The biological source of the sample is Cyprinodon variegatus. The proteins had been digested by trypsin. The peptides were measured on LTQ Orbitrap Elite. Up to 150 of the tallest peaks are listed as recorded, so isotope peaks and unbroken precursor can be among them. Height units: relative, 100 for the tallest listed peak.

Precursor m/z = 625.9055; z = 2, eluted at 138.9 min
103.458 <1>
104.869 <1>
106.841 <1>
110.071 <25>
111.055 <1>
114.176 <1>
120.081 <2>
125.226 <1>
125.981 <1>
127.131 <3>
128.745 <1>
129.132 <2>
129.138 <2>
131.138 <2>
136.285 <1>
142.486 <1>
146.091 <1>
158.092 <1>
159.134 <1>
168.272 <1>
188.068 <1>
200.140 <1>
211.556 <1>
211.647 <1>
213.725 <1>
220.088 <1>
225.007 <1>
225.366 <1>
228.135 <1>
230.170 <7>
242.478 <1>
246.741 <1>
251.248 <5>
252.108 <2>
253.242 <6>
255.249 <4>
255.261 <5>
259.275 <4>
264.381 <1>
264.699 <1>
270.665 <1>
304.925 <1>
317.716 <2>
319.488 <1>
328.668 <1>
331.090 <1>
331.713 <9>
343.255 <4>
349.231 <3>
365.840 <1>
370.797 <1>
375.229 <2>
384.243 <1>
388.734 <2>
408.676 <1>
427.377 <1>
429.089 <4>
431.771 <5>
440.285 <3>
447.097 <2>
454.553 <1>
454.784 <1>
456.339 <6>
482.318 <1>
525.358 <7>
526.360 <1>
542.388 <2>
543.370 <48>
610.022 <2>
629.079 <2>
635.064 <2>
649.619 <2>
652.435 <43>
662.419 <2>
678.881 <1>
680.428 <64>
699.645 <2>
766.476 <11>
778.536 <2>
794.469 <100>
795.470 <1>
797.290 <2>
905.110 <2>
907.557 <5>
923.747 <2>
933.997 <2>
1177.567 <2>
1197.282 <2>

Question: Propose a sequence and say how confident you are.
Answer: (tmt)-ILSHNIILV
ID confidence: very likely
Runners-up: none in contention

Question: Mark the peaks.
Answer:
* 110.07 = immonium H
* 127.13 = reporter ion
* 129.13 = reporter ion
* 129.14 = reporter ion
* 131.14 = reporter ion
* 200.14 = internal NI-CO
* 228.14 = internal NI
* 230.17 = whole tag
* 252.11 = internal HN
* 331.71 = b(4)-H2O++
* 343.26 = b(1)
* 388.73 = b(5)-H2O++
* 454.78 = y(8)++
* 456.34 = b(2)
* 525.36 = b(3)-H2O
* 526.36 = b(3)-H2O M+1
* 543.37 = b(3)
* 652.44 = a(4)
* 662.42 = b(4)-H2O
* 680.43 = b(4)
* 766.48 = a(5)
* 794.47 = b(5)
* 795.47 = b(5) M+1
* 907.56 = b(6)